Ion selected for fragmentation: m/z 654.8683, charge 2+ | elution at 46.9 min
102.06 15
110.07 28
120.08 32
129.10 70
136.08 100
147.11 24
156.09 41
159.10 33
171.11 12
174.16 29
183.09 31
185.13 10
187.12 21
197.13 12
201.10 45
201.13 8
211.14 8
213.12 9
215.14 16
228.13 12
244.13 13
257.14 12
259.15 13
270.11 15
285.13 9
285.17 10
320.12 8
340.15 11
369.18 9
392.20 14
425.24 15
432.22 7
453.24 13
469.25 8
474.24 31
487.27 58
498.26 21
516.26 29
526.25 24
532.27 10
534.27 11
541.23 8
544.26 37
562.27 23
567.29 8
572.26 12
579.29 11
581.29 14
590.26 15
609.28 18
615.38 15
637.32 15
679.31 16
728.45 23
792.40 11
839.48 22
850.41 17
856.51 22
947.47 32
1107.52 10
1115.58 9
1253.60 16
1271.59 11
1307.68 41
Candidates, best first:
#1 [-17.0265]-QIDIQLKPGWK | fairly high, 90%
Calculated monoisotopic mass: 1307.7238 Da; Observed mass: 1307.722 Da
Peak identities: y4 (487.27), y6 (728.45), y7-NH3 (839.48), y7 (856.51), a4 (425.24), b5 (581.29), b4 (453.24), a2 (197.13), b3 (340.15), y4-H2O (469.25)

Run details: The proteins underwent trypsin digestion.